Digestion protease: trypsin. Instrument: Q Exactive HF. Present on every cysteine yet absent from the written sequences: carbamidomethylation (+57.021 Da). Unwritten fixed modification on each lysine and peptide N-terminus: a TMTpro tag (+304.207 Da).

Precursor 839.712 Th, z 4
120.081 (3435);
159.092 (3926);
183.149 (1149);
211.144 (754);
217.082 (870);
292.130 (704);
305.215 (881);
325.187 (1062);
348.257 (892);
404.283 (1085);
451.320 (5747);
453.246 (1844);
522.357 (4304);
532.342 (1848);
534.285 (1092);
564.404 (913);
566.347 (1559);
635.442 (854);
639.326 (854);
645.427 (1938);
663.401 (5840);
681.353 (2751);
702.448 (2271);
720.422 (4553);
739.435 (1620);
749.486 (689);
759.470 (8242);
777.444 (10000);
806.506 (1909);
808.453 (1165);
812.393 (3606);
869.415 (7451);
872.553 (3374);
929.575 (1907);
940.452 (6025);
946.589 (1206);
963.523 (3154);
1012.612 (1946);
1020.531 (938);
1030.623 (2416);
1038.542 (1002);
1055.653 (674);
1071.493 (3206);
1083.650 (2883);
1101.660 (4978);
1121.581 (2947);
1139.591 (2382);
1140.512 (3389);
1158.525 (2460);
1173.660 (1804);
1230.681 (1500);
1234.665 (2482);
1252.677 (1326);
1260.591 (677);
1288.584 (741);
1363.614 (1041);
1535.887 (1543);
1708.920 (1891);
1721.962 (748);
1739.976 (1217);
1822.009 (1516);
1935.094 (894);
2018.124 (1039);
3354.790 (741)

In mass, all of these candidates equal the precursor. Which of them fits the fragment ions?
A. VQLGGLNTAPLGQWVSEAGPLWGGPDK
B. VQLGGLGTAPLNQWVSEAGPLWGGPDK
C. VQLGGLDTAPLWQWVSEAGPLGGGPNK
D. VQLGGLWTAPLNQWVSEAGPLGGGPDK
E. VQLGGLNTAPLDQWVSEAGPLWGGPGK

Selected: B, VQLGGLGTAPLNQWVSEAGPLWGGPDK. Matching the b and y ions to the spectrum gives 15 for A, 18 for B, 7 for C, 11 for D and 7 for E.

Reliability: confident
What each peak is: 777.44 y5, 759.47 b5, 663.40 y3, 451.32 y1, 1101.66 b9, 720.42 y4, 159.09 immonium W, 872.55 b6, 963.52 y6, 1083.65 b9-H2O, 1030.62 b8, 702.45 b4, 1012.61 b8-H2O, 645.43 b3, 929.58 b7, 532.34 b2, 453.25 internal PLNQ, 1173.66 y8, 566.35 y2, 1535.89 b13-H2O, 1822.01 b15-NH3, 1230.68 y9, 1739.98 b14, 183.15 internal PL-CO, 404.28 b1, 325.19 internal PLN, 305.22 whole tag, 217.08 internal SE, 639.33 internal PLNQW, 211.14 internal PL, 1721.96 b14-H2O